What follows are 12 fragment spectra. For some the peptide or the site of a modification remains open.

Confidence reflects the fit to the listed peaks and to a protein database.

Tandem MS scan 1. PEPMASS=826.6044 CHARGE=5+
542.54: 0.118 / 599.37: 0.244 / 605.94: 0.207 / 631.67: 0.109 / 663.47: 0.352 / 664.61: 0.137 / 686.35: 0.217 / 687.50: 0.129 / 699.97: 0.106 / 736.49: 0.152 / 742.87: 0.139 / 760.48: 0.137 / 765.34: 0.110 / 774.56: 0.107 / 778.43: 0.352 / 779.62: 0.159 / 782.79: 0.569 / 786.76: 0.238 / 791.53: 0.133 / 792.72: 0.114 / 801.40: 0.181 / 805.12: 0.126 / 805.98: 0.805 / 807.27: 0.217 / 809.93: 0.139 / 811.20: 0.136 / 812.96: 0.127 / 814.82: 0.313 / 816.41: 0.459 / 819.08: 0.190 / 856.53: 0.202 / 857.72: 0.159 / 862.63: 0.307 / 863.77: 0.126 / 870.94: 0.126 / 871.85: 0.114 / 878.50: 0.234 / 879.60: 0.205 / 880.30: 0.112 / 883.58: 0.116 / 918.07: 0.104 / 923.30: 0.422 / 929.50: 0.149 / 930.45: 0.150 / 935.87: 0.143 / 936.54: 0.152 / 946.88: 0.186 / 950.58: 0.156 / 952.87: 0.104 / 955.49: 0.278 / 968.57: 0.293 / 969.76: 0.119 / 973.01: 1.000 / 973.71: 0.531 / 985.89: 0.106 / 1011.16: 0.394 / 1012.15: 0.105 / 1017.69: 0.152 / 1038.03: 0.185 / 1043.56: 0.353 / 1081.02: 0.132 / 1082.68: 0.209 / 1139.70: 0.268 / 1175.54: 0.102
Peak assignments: none made
Peptide: unknown
Neutral mass: 4127.986 Da

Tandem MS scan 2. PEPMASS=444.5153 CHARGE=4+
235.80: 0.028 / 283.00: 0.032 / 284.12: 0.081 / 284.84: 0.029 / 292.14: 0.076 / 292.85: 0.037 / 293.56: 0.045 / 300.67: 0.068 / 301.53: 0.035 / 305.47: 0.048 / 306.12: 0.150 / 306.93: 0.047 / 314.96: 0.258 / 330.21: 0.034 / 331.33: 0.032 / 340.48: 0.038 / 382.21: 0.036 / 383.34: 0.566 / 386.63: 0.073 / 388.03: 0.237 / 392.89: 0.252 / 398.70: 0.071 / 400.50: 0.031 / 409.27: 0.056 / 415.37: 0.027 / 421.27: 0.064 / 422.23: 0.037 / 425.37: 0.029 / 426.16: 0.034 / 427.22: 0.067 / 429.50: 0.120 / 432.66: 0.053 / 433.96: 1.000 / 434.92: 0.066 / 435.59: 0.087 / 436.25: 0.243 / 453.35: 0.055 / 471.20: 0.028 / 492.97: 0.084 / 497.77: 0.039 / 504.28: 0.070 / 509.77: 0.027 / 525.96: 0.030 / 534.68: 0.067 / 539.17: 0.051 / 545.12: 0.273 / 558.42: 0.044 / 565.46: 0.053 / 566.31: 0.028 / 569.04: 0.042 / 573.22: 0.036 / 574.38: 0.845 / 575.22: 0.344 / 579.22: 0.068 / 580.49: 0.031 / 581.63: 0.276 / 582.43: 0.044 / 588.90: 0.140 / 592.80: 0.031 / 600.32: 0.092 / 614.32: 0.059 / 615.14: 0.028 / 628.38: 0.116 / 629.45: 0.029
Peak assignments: none made
Peptide: unassigned
Neutral mass: 1774.032 Da

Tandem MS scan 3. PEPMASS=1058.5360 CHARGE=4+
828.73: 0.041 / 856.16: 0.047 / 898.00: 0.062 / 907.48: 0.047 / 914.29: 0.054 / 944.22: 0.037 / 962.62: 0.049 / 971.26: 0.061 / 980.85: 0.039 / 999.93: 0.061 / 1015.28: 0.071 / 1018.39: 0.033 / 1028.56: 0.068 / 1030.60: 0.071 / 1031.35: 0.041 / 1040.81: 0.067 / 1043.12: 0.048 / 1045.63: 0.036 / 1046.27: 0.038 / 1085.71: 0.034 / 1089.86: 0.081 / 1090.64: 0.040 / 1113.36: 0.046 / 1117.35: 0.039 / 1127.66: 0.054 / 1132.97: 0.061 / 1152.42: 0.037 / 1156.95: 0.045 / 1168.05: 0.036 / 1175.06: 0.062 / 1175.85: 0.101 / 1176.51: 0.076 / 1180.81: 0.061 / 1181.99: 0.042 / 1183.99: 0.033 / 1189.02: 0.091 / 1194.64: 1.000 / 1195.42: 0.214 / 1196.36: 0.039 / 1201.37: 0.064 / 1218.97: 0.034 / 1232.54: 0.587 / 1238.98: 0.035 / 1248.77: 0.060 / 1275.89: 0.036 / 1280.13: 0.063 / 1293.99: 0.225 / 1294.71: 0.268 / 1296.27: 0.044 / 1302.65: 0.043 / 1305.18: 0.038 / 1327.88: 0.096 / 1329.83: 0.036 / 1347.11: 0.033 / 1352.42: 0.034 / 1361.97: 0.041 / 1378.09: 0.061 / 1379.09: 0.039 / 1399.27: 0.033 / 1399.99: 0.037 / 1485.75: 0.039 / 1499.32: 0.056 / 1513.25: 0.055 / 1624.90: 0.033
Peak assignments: none made
Peptide: no peptide assigned
Neutral mass: 4230.115 Da

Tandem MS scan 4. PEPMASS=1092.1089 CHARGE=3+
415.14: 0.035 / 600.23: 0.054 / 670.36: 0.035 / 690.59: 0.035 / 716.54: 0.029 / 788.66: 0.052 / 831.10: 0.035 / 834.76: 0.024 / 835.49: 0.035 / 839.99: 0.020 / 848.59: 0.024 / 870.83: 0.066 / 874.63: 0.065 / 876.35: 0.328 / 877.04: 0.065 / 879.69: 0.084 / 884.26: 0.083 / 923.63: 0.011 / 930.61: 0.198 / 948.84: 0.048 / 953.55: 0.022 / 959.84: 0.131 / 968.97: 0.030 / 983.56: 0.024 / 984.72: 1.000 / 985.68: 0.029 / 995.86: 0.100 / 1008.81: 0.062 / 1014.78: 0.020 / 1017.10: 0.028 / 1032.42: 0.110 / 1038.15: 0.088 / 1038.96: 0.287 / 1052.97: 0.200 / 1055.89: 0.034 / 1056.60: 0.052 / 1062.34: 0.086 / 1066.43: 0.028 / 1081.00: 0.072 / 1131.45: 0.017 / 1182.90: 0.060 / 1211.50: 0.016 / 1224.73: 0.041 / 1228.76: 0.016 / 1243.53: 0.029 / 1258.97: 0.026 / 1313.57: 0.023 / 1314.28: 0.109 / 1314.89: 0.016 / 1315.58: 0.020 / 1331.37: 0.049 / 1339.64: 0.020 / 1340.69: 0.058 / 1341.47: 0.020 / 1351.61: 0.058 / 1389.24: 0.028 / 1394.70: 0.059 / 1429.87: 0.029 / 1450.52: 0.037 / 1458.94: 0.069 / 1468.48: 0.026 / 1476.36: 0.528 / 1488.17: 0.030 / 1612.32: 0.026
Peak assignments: none made
Peptide: unknown
Neutral mass: 3273.305 Da

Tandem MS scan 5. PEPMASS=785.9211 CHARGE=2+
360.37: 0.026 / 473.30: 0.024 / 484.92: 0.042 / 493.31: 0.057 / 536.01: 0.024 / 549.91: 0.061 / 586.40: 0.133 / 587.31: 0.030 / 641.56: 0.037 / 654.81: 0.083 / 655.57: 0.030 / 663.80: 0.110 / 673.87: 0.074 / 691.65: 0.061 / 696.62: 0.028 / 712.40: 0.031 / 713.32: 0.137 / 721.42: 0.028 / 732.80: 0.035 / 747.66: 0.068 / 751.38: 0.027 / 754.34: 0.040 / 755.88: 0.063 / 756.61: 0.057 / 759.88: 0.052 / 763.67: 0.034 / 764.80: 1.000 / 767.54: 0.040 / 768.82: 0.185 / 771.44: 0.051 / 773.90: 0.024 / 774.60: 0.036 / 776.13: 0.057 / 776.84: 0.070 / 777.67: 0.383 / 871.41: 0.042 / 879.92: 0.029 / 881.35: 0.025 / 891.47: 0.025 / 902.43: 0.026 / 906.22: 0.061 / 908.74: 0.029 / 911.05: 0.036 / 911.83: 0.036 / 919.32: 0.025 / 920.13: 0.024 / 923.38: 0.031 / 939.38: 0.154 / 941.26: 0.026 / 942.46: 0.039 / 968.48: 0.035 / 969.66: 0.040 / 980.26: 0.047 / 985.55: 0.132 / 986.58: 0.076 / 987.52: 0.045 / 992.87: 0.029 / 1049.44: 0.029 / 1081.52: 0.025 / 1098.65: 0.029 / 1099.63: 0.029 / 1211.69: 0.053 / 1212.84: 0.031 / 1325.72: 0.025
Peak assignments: none made
Peptide: no peptide assigned
Neutral mass: 1569.828 Da

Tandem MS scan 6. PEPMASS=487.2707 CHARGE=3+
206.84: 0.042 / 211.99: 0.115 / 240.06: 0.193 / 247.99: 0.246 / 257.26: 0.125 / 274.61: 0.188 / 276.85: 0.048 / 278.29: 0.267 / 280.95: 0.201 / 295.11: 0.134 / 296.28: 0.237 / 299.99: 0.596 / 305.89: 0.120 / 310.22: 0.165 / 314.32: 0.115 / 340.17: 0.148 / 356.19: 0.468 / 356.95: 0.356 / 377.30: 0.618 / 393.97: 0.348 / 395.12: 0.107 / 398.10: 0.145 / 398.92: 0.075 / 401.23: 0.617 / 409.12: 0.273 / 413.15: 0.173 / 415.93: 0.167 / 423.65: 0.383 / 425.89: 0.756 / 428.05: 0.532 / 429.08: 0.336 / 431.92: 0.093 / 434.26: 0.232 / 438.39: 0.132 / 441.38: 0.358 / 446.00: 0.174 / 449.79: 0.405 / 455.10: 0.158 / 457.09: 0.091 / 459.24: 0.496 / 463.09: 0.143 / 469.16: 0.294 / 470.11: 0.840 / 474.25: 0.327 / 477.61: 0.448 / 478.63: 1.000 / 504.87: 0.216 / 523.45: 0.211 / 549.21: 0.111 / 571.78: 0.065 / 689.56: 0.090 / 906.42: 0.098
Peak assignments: none made
Peptide: not identified
Neutral mass: 1458.790 Da

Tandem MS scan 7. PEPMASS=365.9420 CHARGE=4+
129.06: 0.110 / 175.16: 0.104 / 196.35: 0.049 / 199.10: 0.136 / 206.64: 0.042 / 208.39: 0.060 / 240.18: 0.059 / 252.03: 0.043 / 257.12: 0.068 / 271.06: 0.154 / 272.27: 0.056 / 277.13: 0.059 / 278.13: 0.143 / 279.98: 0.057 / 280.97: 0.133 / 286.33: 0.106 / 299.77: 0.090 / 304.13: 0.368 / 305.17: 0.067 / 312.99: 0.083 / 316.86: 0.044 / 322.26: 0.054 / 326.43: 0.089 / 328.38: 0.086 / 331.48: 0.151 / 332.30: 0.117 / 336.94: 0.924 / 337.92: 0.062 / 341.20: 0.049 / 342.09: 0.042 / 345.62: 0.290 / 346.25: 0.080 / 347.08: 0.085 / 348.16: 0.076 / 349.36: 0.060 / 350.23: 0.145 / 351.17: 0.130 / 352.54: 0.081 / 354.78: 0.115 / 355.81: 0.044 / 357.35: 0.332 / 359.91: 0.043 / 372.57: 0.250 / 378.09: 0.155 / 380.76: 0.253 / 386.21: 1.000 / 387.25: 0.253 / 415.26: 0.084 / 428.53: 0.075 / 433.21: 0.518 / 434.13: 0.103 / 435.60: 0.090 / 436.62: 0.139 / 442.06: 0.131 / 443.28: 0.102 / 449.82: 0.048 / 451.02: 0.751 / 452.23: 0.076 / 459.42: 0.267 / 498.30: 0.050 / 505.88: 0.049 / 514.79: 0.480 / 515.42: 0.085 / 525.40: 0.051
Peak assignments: none made
Peptide: not identified
Neutral mass: 1459.739 Da

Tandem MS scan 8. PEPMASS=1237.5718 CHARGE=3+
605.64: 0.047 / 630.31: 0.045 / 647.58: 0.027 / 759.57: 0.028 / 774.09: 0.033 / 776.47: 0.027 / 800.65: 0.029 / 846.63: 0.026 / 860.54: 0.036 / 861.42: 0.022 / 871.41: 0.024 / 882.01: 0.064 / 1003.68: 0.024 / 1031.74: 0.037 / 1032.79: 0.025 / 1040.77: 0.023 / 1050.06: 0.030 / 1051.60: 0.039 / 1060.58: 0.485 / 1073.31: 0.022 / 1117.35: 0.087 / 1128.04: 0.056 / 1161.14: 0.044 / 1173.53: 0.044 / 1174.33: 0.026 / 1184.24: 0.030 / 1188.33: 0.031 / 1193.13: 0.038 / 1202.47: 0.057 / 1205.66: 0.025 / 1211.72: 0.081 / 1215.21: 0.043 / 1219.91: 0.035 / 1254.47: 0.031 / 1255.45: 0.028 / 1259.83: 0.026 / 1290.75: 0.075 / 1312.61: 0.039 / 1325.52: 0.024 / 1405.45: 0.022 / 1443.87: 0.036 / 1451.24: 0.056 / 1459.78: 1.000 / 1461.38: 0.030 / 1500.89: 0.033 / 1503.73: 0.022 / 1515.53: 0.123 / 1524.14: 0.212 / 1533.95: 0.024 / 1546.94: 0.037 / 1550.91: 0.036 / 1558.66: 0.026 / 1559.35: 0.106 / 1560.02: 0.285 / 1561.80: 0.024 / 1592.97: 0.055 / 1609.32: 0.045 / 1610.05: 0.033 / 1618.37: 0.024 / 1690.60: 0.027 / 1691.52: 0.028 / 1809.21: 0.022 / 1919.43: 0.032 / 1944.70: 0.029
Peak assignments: none made
Peptide: no peptide assigned
Neutral mass: 3709.694 Da

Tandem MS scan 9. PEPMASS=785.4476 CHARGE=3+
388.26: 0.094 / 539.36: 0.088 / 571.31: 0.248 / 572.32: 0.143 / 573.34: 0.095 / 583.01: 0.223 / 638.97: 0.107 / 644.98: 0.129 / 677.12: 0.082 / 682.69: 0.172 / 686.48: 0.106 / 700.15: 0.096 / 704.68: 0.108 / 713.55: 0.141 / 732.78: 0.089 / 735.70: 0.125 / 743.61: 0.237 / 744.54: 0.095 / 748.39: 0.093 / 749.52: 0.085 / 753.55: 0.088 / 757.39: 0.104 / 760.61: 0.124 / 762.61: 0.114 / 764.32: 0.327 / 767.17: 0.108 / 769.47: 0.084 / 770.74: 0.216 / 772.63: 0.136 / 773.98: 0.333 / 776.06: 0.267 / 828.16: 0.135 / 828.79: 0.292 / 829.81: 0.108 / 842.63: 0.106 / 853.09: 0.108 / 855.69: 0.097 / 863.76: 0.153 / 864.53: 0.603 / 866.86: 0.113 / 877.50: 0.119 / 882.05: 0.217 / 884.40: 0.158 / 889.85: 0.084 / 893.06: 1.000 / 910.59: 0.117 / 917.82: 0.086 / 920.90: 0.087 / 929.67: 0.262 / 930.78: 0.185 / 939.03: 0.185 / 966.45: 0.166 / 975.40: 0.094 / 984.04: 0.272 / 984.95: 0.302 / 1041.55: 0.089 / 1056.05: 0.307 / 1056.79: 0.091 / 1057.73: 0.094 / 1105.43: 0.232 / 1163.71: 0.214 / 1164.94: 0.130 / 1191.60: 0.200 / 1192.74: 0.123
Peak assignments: none made
Peptide: no peptide assigned
Neutral mass: 2353.321 Da

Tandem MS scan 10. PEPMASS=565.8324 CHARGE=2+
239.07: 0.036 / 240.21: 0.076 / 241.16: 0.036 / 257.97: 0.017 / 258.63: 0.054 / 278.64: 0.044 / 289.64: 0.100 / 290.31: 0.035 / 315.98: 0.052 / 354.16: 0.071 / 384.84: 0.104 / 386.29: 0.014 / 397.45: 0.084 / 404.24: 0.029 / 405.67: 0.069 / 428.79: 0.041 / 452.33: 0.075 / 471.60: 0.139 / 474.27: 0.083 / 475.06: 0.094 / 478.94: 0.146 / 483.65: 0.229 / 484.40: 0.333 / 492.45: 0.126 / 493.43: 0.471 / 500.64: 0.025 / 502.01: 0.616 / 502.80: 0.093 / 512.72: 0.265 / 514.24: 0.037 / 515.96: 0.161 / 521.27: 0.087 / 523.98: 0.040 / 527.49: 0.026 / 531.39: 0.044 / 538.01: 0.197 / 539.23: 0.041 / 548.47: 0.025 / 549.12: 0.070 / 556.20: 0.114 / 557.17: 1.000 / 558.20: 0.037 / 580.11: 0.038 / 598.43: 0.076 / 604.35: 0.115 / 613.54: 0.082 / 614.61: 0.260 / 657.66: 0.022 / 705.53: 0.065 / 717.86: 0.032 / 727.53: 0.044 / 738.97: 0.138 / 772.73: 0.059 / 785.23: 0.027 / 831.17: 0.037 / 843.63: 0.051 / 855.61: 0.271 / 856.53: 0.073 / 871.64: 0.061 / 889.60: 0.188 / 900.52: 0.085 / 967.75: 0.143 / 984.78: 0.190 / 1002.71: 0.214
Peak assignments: none made
Peptide: none found
Neutral mass: 1129.650 Da

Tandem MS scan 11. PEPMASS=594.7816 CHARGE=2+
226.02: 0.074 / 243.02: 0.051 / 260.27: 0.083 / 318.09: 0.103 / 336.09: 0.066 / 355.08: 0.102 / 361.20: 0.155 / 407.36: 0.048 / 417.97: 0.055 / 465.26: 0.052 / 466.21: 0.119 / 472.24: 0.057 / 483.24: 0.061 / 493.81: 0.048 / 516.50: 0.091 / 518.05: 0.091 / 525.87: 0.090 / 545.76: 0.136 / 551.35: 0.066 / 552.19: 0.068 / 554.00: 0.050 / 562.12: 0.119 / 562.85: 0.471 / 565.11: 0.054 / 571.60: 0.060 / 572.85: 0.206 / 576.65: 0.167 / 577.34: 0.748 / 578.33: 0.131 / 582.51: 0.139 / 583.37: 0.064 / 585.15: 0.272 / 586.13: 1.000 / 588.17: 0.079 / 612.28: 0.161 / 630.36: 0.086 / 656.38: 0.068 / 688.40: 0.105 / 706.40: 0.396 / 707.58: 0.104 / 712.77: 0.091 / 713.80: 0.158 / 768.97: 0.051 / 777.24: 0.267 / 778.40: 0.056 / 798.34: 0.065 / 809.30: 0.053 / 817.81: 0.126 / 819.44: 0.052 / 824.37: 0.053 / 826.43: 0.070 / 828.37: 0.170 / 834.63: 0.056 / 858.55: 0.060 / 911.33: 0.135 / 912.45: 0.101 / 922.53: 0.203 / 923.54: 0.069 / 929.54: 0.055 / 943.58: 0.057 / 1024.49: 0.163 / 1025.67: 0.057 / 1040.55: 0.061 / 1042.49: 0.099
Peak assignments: y2 (260.27), y3 (361.20), y5 (577.34), y6 (706.40), y7 (834.63), b3 (355.08), b4 (483.24), b5 (612.28), b7 (828.37), b8 (929.54), b9 (1042.49), y4-18 (472.24), y6-18 (688.40), b4-18 (465.26), b4-17 (466.21), b8-18 (911.33), b9-18 (1024.49), precursor-18(2+) (586.13), y5+i (578.33), y6+i (707.58), b8-18+i (912.45), b9-18+i (1025.67)
Peptide: (-17.03)-C(+57.02)PNKESETIK, 0.99
Molecular formula: C49H81N13O19S
Calculated mass: 1187.5492 Da
Protein match: Integrin beta-1 (Itgb1, P09055)
Taxon: Mus musculus
Neutral mass: 1187.549 Da

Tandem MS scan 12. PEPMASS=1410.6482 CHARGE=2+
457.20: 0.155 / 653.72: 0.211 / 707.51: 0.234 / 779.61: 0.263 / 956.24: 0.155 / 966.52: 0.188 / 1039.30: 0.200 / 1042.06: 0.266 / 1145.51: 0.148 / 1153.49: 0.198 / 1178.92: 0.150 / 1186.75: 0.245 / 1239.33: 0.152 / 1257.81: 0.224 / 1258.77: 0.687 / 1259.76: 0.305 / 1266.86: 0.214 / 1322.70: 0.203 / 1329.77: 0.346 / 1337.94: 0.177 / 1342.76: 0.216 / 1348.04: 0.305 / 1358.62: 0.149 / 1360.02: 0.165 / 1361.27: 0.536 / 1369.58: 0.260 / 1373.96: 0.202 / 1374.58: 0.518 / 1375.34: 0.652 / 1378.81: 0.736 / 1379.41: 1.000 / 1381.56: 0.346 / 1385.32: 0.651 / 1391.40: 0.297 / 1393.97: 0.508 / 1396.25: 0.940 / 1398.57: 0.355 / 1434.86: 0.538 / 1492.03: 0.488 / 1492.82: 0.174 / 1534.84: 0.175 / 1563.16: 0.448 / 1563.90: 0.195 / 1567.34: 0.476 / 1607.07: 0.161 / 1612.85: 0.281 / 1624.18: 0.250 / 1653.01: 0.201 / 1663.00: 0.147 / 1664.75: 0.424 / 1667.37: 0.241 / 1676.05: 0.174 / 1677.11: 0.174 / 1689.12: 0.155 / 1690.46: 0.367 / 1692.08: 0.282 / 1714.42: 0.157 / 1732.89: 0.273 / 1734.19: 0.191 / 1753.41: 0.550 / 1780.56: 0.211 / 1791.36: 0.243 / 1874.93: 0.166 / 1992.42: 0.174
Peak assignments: none made
Peptide: unidentified
Neutral mass: 2819.282 Da

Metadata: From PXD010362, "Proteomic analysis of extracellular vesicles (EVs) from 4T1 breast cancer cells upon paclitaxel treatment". The origin of the sample is Mus musculus. Note that the instrument was LTQ Orbitrap Elite. The fragment scans are low resolution (about ±0.5 m/z).